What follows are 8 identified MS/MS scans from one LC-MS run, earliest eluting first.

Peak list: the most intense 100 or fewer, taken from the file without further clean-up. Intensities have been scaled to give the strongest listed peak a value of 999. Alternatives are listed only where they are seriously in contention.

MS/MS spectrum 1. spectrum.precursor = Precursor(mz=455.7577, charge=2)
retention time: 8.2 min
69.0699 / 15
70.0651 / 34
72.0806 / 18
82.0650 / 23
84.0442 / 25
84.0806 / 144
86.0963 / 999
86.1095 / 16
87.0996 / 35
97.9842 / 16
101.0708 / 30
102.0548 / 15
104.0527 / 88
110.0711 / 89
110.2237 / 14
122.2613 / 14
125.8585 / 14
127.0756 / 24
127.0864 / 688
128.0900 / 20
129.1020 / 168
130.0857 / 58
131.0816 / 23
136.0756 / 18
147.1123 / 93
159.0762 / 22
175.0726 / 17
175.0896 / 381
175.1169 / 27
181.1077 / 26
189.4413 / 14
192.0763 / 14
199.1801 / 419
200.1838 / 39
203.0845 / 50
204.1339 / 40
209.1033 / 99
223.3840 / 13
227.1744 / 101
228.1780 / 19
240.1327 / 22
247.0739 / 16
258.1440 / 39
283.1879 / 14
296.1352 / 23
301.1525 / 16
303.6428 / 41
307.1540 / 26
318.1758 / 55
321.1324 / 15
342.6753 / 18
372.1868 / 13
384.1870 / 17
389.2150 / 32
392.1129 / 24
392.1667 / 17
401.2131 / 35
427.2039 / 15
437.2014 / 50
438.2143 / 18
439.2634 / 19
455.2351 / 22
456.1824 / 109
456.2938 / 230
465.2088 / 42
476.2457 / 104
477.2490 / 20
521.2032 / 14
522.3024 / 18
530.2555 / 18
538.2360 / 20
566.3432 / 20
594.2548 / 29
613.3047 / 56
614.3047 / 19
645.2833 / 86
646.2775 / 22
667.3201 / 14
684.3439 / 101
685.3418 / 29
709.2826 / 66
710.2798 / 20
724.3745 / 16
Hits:
  IIAHSNQK [secure]
Precursor error: -2.6 ppm
Taxon: Homo sapiens
Precursor neutral mass: 909.501 Da
Residues the ladder does not order: N6-Q7
Marked peaks: 84.0442 (immonium Q-NH3), 84.0806 (immonium K-NH3), 86.0963 (immonium L/I), 87.0996 (immonium L/I 13C), 101.0708 (immonium Q), 110.0711 (immonium H), 129.1020 (y1-H2O), 130.0857 (y1-NH3), 147.1123 (y1), 181.1077 (int. AH-CO), 199.1801 (a2), 200.1838 (a2 13C), 209.1033 (int. AH), 227.1744 (b2), 228.1780 (b2 13C), 258.1440 (y2-NH3), 296.1352 (int. AHS), 307.1540 (y5 2+), 342.6753 (y6 2+), 372.1868 (y3-NH3), 389.2150 (y3), 476.2457 (y4), 477.2490 (y4 13C), 522.3024 (b5), 613.3047 (y5), 614.3047 (y5 13C), 667.3201 (y6-NH3), 684.3439 (y6), 685.3418 (y6 13C)
Probable co-eluting peptide: AMDEM[Oxidation]NGK (2+), giving 203.0845 (b2), 204.1339 (y2), 318.1758 (y3), 465.2088 (y4), 594.2548 (y5), 709.2826 (y6)

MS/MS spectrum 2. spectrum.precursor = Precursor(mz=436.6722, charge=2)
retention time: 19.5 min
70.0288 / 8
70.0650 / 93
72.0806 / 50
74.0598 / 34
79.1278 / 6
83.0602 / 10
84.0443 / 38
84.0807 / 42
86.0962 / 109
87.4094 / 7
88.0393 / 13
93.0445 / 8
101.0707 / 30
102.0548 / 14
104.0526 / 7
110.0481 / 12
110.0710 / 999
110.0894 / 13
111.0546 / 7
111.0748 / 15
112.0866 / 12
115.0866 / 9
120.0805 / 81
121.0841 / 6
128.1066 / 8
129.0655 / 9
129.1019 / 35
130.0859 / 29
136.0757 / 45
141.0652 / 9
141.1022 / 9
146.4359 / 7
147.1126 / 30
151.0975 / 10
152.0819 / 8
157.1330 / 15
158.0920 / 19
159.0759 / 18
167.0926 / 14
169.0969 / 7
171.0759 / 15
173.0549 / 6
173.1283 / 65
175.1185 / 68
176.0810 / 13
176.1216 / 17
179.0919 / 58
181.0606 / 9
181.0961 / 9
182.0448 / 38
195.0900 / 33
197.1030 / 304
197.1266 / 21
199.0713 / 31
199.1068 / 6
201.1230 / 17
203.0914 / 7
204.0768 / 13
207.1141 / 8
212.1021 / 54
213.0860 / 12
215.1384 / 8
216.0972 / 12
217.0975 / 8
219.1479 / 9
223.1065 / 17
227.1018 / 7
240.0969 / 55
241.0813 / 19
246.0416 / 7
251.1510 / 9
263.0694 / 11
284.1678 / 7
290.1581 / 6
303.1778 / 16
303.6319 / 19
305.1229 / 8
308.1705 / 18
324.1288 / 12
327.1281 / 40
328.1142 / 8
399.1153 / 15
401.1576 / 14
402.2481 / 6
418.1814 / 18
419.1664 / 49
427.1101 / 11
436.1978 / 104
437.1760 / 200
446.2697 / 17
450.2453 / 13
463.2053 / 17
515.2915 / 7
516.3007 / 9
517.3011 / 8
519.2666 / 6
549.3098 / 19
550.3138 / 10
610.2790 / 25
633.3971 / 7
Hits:
  DM[Oxidation]FC[Carbamidomethyl]AGR [probable]
Precursor error: -2.1 ppm
Precursor neutral mass: 871.330 Da
Residues the ladder does not order: D1-M2, A5-G6
Marked peaks: 88.0393 (a1), 104.0526 (immonium M), 112.0866 (immonium R-NH3), 120.0805 (immonium F), 121.0841 (immonium F 13C), 158.0920 (y1-NH3), 175.1185 (y1), 176.1216 (y1 13C), 199.0713 (b2-CH4SO), 263.0694 (b2), 303.1778 (y3), 463.2053 (y4), 610.2790 (y5)

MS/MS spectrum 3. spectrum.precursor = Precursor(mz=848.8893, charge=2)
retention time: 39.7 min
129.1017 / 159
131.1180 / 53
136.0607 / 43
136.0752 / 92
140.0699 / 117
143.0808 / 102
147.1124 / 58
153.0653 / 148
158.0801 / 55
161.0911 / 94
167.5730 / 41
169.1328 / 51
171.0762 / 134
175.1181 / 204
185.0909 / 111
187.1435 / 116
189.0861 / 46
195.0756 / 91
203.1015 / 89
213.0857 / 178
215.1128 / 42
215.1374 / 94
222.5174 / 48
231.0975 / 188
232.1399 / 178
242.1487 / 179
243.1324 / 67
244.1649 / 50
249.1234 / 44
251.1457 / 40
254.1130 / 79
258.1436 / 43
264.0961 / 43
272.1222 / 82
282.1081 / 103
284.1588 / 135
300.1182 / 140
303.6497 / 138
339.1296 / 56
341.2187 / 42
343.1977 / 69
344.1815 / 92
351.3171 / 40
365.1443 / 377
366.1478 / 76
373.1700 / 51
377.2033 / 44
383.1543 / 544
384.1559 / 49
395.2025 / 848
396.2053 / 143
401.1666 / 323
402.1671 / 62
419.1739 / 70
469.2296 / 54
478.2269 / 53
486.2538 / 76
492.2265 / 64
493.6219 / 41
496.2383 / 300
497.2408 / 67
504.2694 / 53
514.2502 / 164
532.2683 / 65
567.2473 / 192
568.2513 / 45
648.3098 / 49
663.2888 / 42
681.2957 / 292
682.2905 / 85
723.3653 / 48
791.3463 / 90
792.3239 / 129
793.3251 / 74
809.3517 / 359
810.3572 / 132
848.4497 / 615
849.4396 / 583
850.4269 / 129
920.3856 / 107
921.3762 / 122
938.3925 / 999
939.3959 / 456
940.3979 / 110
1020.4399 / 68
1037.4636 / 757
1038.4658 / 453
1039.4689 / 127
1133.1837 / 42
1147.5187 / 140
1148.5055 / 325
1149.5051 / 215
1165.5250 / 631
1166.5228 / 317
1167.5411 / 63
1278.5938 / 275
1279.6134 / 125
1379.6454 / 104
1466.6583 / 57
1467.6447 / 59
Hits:
  ETSTLQVEQNGDYGR [secure]
Precursor error: -3.5 ppm
Taxon: Homo sapiens
Precursor neutral mass: 1695.764 Da
Residues the ladder does not order: E1-T2, G11-D12
Marked peaks: 136.0752 (immonium Y), 161.0911 (int. TS-CO), 171.0762 (int. TS-H2O), 175.1181 (y1), 187.1435 (int. TL-CO), 189.0861 (int. TS), 203.1015 (a2), 213.0857 (b2-H2O), 215.1128 (y2-NH3), 215.1374 (int. TL), 231.0975 (b2), 232.1399 (y2), 242.1487 (int. LQ), 300.1182 (b3-H2O), 341.2187 (int. LQV), 343.1977 (int. TLQ), 395.2025 (y3), 396.2053 (y3 13C), 401.1666 (b4-H2O), 402.1671 (b4-H2O 13C), 419.1739 (b4), 492.2265 (y4-H2O), 514.2502 (b5-H2O), 532.2683 (b5), 567.2473 (y5), 568.2513 (y5 13C), 663.2888 (y6-H2O), 681.2957 (y6), 791.3463 (y7-H2O), 792.3239 (y7-NH3), 793.3251 (y7-NH3 13C), 809.3517 (y7), 810.3572 (y7 13C), 920.3856 (y8-H2O), 921.3762 (y8-NH3), 938.3925 (y8), 939.3959 (y8 13C), 940.3979 (y8 13C2), 1020.4399 (y9-NH3), 1037.4636 (y9), 1038.4658 (y9 13C), 1039.4689 (y9 13C2), 1147.5187 (y10-H2O), 1148.5055 (y10-NH3), 1149.5051 (y10-NH3 13C), 1165.5250 (y10), 1166.5228 (y10 13C), 1278.5938 (y11), 1379.6454 (y12), 1466.6583 (y13)

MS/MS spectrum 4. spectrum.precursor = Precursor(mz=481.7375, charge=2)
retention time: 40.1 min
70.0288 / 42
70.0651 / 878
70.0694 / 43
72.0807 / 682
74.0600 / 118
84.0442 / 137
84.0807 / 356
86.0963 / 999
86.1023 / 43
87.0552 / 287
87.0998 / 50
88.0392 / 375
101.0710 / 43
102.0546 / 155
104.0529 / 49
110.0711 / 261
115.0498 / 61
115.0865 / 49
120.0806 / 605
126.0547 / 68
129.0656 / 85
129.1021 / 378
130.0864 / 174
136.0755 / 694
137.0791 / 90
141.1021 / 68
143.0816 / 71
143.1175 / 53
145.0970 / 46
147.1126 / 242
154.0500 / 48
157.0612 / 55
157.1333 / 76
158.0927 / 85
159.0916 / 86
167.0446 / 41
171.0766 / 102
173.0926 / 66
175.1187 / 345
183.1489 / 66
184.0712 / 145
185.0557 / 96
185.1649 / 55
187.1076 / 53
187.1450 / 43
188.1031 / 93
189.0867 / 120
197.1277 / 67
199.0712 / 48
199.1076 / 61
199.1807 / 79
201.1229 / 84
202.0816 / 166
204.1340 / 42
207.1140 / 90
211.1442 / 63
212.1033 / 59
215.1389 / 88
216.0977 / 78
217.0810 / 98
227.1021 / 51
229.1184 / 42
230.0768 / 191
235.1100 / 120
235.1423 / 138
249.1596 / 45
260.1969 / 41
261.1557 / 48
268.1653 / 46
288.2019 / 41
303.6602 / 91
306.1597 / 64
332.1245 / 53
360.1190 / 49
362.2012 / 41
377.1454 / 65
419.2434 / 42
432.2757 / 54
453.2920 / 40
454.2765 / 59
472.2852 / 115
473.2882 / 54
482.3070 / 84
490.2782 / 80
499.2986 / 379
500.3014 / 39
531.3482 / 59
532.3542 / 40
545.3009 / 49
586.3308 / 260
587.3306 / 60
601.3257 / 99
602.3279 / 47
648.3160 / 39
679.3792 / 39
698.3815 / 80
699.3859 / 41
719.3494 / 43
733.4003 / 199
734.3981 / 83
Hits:
  NDFSPNLR [secure]
Precursor error: -1.3 ppm
Taxon: Homo sapiens
Precursor neutral mass: 961.460 Da
Residues the ladder does not order: N1-D2, P5-N6
Marked peaks: 70.0651 (immonium P), 86.0963 (immonium L/I), 87.0552 (a1), 87.0998 (immonium L/I 13C), 88.0392 (immonium D), 120.0806 (immonium F), 158.0927 (y1-NH3), 175.1187 (y1), 202.0816 (a2), 230.0768 (b2), 288.2019 (y2), 360.1190 (b3-NH3), 377.1454 (b3), 499.2986 (y4), 500.3014 (y4 13C), 586.3308 (y5), 587.3306 (y5 13C), 733.4003 (y6), 734.3981 (y6 13C)

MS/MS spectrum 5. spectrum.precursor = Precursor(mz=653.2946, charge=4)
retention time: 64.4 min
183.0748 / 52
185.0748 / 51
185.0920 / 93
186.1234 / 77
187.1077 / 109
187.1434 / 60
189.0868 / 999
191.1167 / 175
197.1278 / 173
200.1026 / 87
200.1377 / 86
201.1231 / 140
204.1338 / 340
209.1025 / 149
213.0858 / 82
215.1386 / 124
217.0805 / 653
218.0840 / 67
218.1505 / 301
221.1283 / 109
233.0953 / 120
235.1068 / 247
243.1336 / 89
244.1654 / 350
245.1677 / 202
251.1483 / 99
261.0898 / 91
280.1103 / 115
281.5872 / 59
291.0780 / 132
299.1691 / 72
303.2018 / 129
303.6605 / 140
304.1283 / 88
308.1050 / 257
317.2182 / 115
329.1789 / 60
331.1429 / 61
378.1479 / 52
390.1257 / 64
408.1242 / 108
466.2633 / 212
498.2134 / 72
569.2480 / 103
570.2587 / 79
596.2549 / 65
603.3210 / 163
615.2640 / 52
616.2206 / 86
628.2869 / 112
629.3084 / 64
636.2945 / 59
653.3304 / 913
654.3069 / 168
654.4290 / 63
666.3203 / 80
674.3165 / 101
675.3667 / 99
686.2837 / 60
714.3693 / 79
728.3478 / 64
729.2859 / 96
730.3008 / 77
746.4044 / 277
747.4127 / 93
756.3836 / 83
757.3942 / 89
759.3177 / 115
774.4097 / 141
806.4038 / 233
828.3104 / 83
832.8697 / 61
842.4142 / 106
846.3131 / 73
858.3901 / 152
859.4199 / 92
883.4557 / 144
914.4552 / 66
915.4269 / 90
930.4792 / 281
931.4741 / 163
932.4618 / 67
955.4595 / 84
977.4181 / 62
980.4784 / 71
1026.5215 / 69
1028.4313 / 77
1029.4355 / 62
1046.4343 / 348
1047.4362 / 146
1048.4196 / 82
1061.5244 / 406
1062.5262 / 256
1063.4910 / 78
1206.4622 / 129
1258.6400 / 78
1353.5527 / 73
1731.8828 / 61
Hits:
  FC[Carbamidomethyl]SLC[Carbamidomethyl]HATFNDPVMAQQHYVGK [probable]
Precursor error: -4.6 ppm
Taxon: Homo sapiens
Precursor neutral mass: 2609.149 Da
Residues the ladder does not order: F1-C2, S3-D11, P12-V13, A15-Q17, G21-K22
Marked peaks: 186.1234 (y2-H2O), 187.1077 (y2-NH3), 204.1338 (y2), 280.1103 (a2), 303.2018 (y3), 308.1050 (b2), 331.1429 (int. MAQ), 466.2633 (y4), 498.2134 (int. SLC[Carbamidomethyl]H), 603.3210 (y5), 842.4142 (y7-NH3), 930.4792 (y8), 1061.5244 (y9), 1062.5262 (y9 13C), 1353.5527 (b11)

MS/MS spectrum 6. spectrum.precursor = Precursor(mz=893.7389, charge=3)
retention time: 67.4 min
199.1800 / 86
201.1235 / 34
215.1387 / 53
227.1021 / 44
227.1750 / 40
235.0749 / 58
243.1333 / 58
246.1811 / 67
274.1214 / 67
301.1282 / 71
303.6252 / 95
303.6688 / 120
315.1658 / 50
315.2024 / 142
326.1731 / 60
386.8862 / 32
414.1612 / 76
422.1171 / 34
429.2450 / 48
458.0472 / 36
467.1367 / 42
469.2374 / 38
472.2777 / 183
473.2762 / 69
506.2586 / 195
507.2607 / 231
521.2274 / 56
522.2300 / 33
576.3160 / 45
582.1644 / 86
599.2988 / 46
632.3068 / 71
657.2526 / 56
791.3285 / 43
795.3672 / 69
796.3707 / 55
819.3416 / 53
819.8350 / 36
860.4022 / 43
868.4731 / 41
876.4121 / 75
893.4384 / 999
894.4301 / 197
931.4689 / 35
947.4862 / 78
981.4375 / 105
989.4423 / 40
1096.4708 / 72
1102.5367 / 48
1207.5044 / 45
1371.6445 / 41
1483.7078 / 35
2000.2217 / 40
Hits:
  IIEENITSAAPSNDQDGEYC[Carbamidomethyl]PEVK [probable]
Precursor error: -2.6 ppm
Taxon: Homo sapiens
Precursor neutral mass: 2678.195 Da
Residues the ladder does not order: E3-N5, I6-A10, P11-Q15, G17-E18, P21-E22, V23-K24
Marked peaks: 199.1800 (a2), 227.1750 (b2), 246.1811 (y2), 326.1731 (int. PEV), 414.1612 (int. PSND), 472.2777 (y4), 599.2988 (b5), 632.3068 (y5), 795.3672 (y6), 796.3707 (y6 13C), 819.3416 (y14 2+), 981.4375 (y8), 1096.4708 (y9), 1207.5044 (y10-NH3)

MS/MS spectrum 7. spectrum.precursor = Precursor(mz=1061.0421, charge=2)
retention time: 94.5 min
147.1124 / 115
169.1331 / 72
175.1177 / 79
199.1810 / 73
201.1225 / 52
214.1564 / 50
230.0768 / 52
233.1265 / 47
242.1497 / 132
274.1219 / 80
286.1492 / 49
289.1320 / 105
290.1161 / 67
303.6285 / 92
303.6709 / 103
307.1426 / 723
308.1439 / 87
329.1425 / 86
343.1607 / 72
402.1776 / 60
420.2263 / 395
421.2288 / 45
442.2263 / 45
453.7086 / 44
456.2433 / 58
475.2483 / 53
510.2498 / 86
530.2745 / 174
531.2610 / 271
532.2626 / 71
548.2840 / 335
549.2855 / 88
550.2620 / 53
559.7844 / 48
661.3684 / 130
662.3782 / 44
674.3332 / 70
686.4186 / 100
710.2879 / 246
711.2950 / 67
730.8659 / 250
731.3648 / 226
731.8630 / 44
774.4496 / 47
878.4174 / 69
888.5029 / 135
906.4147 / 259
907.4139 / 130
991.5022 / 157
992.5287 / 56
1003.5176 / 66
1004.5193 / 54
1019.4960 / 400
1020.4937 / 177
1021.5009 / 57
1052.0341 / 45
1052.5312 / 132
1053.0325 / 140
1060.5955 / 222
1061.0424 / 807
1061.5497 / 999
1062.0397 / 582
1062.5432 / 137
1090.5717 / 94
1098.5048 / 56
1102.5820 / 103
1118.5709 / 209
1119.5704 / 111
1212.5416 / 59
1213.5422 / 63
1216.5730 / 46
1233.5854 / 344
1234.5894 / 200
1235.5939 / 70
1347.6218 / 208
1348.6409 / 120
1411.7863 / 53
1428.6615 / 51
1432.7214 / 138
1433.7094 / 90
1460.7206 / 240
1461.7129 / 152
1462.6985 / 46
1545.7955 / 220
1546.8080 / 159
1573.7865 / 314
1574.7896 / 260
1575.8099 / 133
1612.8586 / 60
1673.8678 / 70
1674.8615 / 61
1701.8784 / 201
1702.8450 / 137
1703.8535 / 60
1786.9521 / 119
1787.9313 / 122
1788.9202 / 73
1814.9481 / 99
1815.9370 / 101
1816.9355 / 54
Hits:
  RETYC[Carbamidomethyl]PVIVDNLIQLC[Carbamidomethyl]K [secure]
Precursor error: -2.9 ppm
Taxon: Homo sapiens
Precursor neutral mass: 2120.070 Da
Residues the ladder does not order: R1-E2, T3-Y4, P6-V7
Marked peaks: 147.1124 (y1), 214.1564 (int. IQ-CO), 230.0768 (int. DN), 242.1497 (int. IQ), 274.1219 (int. LC[Carbamidomethyl]), 286.1492 (b2), 289.1320 (y2-H2O), 290.1161 (y2-NH3), 307.1426 (y2), 308.1439 (y2 13C), 329.1425 (int. VDN), 343.1607 (int. DNL), 402.1776 (int. QLC[Carbamidomethyl]), 420.2263 (y3), 421.2288 (y3 13C), 442.2263 (int. IVDN), 456.2433 (int. DNLI), 510.2498 (b8 2+), 530.2745 (y4-H2O), 531.2610 (y4-NH3), 532.2626 (y4-NH3 13C), 548.2840 (y4), 549.2855 (y4 13C), 550.2620 (b4), 559.7844 (b9 2+), 661.3684 (y5), 674.3332 (b11 2+), 710.2879 (b5), 711.2950 (b5 13C), 730.8659 (b12 2+), 731.3648 (b12 2+ 13C), 731.8630 (b12 2+ 13C2), 774.4496 (y6), 878.4174 (a7), 888.5029 (y7), 906.4147 (b7), 907.4139 (b7 13C), 991.5022 (a8), 1003.5176 (y8), 1004.5193 (y8 13C), 1019.4960 (b8), 1020.4937 (b8 13C), 1021.5009 (b8 13C2), 1052.0341 (precursor-H2O 2+), 1052.5312 (precursor-NH3 2+), 1053.0325 (precursor-NH3 2+ 13C), 1061.0424 (precursor 2+), 1061.5497 (precursor 2+ 13C), 1090.5717 (a9), 1102.5820 (y9), 1118.5709 (b9), 1119.5704 (b9 13C), 1216.5730 (b10-NH3), 1233.5854 (b10), 1234.5894 (b10 13C), 1235.5939 (b10 13C2), 1347.6218 (b11), 1411.7863 (y12), 1432.7214 (a12), 1460.7206 (b12), 1461.7129 (b12 13C), 1545.7955 (a13), 1546.8080 (a13 13C), 1573.7865 (b13), 1574.7896 (b13 13C), 1673.8678 (a14), 1674.8615 (a14 13C), 1701.8784 (b14), 1786.9521 (a15), 1814.9481 (b15), 1815.9370 (b15 13C), 1816.9355 (b15 13C2)

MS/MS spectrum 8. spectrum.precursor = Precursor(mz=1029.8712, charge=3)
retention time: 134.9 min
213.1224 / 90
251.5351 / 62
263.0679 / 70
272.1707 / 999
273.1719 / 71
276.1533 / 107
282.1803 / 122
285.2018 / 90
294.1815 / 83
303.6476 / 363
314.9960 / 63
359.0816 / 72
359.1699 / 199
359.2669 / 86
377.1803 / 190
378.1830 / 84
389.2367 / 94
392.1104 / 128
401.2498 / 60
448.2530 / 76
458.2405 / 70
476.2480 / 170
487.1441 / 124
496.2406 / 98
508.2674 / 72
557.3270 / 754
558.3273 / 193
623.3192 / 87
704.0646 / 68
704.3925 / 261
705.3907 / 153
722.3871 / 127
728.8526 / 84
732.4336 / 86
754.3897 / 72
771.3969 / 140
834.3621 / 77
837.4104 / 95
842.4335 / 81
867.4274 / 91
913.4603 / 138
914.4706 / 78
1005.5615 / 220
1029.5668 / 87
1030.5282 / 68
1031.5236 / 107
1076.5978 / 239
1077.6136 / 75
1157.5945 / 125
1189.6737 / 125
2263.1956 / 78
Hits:
  FTQVFVDPLTVIDM[Oxidation]EFIASTLFPAIEK [probable]
Precursor error: -0.3 ppm
Taxon: Homo sapiens
Precursor neutral mass: 3086.592 Da
Residues the ladder does not order: F1-Q3, P8-F16, S19-L21, P23-A24, E26-K27
Marked peaks: 263.0679 (int. DM[Oxidation]), 276.1533 (y2), 282.1803 (int. PAI), 359.1699 (b3-H2O), 377.1803 (b3), 378.1830 (b3 13C), 389.2367 (y3), 392.1104 (int. DM[Oxidation]E), 448.2530 (a4), 458.2405 (b4-H2O), 476.2480 (b4), 557.3270 (y5), 558.3273 (y5 13C), 623.3192 (b5), 704.3925 (y6), 705.3907 (y6 13C), 722.3871 (b6), 837.4104 (b7), 1005.5615 (y9), 1076.5978 (y10), 1189.6737 (y11)

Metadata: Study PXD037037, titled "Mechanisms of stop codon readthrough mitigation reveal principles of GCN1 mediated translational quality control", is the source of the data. Species in the dataset: Caenorhabditis elegans and Homo sapiens. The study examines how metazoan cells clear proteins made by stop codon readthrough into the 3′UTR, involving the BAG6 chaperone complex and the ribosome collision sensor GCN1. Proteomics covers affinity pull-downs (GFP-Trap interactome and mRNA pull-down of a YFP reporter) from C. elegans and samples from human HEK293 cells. Proteins were proteolysed with trypsin. Instrument = Q Exactive HF; fragmentation = HCD.